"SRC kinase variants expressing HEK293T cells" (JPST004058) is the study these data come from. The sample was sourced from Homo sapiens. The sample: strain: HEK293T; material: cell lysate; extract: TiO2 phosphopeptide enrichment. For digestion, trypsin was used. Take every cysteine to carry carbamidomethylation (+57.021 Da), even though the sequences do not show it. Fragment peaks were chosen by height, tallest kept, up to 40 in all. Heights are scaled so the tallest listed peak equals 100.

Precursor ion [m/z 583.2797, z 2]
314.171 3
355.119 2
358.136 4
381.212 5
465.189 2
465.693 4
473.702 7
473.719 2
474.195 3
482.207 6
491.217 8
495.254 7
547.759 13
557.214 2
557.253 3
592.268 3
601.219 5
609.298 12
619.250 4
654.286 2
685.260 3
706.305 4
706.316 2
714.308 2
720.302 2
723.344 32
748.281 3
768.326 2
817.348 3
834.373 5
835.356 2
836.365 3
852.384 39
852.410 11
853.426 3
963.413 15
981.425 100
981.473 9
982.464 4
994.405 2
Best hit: AIEENNNFSK
Confidence: 75%
Other candidates: ALEENNNFSK, 25%
Leucine and isoleucine cannot be told apart here.
Precursor neutral mass: 1164.545 Da
Assignments, assuming the first: y8+ 981.425 | y7+ 852.384 | y6+ 723.344 | y8-H2O+ 963.413 | y9++ 547.759 | y5+ 609.298 | y8++ 491.217 | y4+ 495.254 | y8-H2O++ 482.207 | y7-H2O+ 834.373 | y3+ 381.212 | int ENN 358.136 | b5+ 557.253 | b3+ 314.171 | y5-NH3+ 592.268 | y6-NH3+ 706.316 | y7-NH3+ 835.356